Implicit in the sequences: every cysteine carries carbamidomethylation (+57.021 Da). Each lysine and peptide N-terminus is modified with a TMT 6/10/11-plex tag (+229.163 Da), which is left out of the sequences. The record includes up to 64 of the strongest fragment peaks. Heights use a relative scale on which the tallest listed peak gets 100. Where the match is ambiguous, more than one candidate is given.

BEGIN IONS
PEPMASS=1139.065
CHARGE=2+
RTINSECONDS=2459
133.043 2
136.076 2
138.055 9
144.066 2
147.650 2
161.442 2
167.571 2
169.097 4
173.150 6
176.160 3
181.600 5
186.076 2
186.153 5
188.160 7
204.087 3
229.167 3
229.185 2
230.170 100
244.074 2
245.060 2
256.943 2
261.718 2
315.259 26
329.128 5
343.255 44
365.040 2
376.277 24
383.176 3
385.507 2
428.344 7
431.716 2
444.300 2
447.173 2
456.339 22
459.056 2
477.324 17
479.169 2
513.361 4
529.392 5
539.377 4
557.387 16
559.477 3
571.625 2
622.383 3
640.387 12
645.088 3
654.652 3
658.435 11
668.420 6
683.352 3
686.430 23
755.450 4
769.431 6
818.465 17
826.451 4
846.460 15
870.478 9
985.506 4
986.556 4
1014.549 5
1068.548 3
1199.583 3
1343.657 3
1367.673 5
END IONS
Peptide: LLTECPAMM[+15.9949]DTEYTK
Confidence: low, 55%
Alternatives: LLTECPAM[+15.9949]MDTEYTK, low, 45%
Species: Rattus norvegicus
Fragment matches, assuming the first:
m/z 133.043: Imm-C(cam)
m/z 136.076: Imm-Y
m/z 169.097: int PA
m/z 230.170: tag ion
m/z 315.259: a1
m/z 329.128: int CPA
m/z 343.255: b1
m/z 376.277: y1
m/z 428.344: a2
m/z 447.173: int PAMM[+15.9949]
m/z 456.339: b2
m/z 477.324: y2
m/z 529.392: a3
m/z 539.377: b3-H2O
m/z 557.387: b3
m/z 622.383: y3-H2O
m/z 640.387: y3
m/z 658.435: a4
m/z 668.420: b4-H2O
m/z 686.430: b4
m/z 769.431: y4
m/z 818.465: a5
m/z 846.460: b5
m/z 870.478: y5
m/z 985.506: y6
m/z 986.556: a7
m/z 1014.549: b7
m/z 1068.548: y7-CH4SO
m/z 1199.583: y8-CH4SO
m/z 1343.657: b10-CH4SO
m/z 1367.673: y10-CH4SO

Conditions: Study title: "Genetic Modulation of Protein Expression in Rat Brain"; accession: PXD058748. Species of origin: Rattus norvegicus. Recorded for this sample: material: whole brain. Protein digestion was performed with trypsin. Peptides were fragmented with HCD and the spectra were recorded on Orbitrap Fusion.